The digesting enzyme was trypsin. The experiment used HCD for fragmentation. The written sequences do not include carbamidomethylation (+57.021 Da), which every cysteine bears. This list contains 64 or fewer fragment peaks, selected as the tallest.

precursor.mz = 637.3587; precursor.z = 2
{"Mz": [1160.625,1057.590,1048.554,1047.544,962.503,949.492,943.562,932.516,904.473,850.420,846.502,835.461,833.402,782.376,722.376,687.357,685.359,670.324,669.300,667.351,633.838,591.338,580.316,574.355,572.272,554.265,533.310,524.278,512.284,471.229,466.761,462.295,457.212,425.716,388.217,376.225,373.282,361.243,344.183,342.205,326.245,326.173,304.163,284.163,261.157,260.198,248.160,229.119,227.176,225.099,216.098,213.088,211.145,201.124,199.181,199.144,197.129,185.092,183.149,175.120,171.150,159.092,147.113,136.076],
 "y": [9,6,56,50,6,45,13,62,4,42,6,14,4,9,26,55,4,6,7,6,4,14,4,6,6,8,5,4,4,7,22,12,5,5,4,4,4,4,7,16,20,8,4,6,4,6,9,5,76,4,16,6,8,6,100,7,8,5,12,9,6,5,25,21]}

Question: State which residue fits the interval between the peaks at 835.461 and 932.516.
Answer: The observed gap, 97.055, agrees with the residue mass of proline (P), 97.053.

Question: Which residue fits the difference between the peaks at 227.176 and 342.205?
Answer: Gap 115.029: aspartate (D), residue mass 115.027.

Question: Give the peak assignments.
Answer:
  147.113 y1
  248.160 y2
  361.243 y3
  462.295 y4
  591.338 y5
  722.376 y6
  835.461 y7
  932.516 y8
  466.761 y8++
  1047.544 y9
  524.278 y9++
  1160.625 y10
  227.176 b2
  342.205 b3
  199.181 a2
  183.149 internal PL-CO
  185.092 internal DP-CO
  201.124 internal LD-CO
  211.145 internal PL
  213.088 internal DP
  229.119 internal LD
  326.173 internal LDP
  344.183 internal ETI
  457.212 internal DPLM
  471.229 internal PLME
  572.272 internal PLMET
  685.359 internal PLMETI
  1048.554 y9 M+1

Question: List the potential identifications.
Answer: ILDPLMETITK
Match confidence: very strong, 99%

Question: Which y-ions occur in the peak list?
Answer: y1, y2, y3, y4, y5, y6, y7, y8, y9 and y10.